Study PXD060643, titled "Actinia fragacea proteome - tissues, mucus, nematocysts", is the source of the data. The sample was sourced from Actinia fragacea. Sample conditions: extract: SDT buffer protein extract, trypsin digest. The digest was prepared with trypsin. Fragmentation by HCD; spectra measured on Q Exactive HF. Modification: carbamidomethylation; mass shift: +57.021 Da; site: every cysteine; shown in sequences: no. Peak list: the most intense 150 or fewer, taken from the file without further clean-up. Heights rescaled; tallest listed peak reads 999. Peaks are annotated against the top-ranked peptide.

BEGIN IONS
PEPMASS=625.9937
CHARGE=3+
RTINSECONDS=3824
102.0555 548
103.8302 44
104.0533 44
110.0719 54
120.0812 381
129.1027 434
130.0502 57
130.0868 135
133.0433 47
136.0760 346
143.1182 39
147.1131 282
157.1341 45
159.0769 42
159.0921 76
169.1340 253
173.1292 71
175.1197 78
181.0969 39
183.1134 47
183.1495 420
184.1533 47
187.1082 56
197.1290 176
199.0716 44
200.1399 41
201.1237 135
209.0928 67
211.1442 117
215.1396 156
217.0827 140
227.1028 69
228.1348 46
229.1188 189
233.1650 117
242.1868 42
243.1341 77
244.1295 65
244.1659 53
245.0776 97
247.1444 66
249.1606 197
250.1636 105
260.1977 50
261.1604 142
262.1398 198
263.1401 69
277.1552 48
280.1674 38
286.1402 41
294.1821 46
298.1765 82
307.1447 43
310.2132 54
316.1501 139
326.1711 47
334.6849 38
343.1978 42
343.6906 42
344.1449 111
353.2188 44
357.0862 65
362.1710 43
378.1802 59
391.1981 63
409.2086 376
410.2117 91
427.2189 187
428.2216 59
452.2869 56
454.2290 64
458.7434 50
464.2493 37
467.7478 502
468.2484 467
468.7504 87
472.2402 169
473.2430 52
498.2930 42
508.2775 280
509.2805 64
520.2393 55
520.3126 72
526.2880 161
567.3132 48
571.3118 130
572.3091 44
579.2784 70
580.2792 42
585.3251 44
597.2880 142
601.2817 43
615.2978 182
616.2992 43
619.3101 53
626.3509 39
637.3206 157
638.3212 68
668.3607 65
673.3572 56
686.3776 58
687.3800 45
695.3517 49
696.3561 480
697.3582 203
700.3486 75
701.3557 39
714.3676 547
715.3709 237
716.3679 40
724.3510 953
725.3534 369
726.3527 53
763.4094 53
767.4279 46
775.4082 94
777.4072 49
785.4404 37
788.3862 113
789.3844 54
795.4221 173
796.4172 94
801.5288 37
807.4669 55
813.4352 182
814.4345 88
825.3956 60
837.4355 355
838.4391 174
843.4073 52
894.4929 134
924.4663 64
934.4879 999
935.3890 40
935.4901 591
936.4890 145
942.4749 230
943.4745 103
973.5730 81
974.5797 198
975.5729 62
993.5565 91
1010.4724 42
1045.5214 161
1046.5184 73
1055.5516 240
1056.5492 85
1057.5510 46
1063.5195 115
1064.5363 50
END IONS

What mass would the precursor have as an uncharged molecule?
Computed: 1874.959 Da. Method: (m/z − 1.00728) × 3.

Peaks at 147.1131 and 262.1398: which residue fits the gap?
For a gap of 115.0267, the match is aspartate (D), with residue mass 115.0269.

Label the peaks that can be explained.
a1 at 102.0555, Imm-F at 120.0812, y1-H2O at 129.1027, y1-NH3 at 130.0868, y1 at 147.1131, int LS-CO at 173.1292, int LS-H2O at 183.1134, int PL-CO at 183.1495, int PL-CO iso1 at 184.1533, int SE-H2O at 199.0716, int LS at 201.1237, int EP-H2O at 209.0928, int PL at 211.1442, a2 at 215.1396, int SE at 217.0827, int EP at 227.1028, int EV at 229.1188, int LK at 242.1868, b2 at 243.1341, y2-H2O at 244.1295, int N(deam)E at 245.0776, int VF at 247.1444, y2 at 262.1398, y2 iso1 at 263.1401, int PLS-H2O at 280.1674, int PLS at 298.1765, int SEV at 316.1501, int VEP at 326.1711, int N(deam)EV at 344.1449, b3-H2O at 353.2188, int VFD at 362.1710, y3-H2O at 391.1981, y3 at 409.2086, y3 iso1 at 410.2117, int EPLS at 427.2189, int EPLS iso1 at 428.2216, y8-H2O 2+ at 458.7434, y8 2+ at 467.7478, y8 2+ iso1 at 468.2484, y8 2+ iso2 at 468.7504, int KN(deam)EV at 472.2402, int KN(deam)EV iso1 at 473.2430, y4 at 508.2775, y4 iso1 at 509.2805, int PLSEV at 526.2880, b5-H2O at 597.2880, b5 at 615.2978, b5 iso1 at 616.2992, y5-H2O at 619.3101, y5 at 637.3206, y5 iso1 at 638.3212, int PLSEVF at 673.3572, b6-H2O at 696.3561, b6-H2O iso1 at 697.3582, b6 at 714.3676, b6 iso1 at 715.3709, b6 iso2 at 716.3679, y6 at 724.3510, y6 iso1 at 725.3534, y6 iso2 at 726.3527, a7 at 785.4404, b7-H2O at 795.4221, b7 at 813.4352, b7 iso1 at 814.4345, y7 at 837.4355, y7 iso1 at 838.4391, b8-H2O at 924.4663, y8 at 934.4879, y8 iso1 at 935.4901, y8 iso2 at 936.4890, b8 at 942.4749, b8 iso1 at 943.4745, y9-H2O at 1045.5214, y9-H2O iso1 at 1046.5184

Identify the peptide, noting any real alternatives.
1. ELKN(deam)EVVEPLSEVFDK (confidence 0.99)

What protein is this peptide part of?
beta-N-acetylhexosaminidase (LOC116293853, A0A6P8HLC8, Actinia tenebrosa), residues 514 to 529.